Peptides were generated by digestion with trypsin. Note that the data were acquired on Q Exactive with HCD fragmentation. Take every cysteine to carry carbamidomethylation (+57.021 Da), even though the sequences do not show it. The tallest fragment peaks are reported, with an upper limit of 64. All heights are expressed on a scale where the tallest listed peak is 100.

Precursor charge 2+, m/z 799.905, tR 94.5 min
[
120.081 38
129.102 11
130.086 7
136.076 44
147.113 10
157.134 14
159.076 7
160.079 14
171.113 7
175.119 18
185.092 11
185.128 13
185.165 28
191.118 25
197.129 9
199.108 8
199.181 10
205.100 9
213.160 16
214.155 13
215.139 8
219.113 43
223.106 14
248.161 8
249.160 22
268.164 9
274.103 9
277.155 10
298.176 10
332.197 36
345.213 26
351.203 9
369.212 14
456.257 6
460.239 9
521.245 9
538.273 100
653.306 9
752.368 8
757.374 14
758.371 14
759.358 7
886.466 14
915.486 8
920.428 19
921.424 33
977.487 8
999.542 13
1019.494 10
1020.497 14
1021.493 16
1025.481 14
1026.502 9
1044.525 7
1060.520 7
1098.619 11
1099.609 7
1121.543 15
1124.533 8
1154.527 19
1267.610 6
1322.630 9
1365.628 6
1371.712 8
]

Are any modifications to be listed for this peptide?
The answer is no.

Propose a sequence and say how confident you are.
AFLIECIVDPHER, 0.99

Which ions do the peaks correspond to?
175.119 y1 +R; 538.273 y4 +PHE; 653.306 y5 +D; 752.368 y6 +V; 1025.481 y8 +CI; 1154.527 y9 +E; 1267.610 y10 +I; 219.113 b2 +AF; 332.197 b3 +L; 521.245 y4-NH3; 191.118 a2; 120.081 F immonium

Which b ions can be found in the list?
b2 and b3.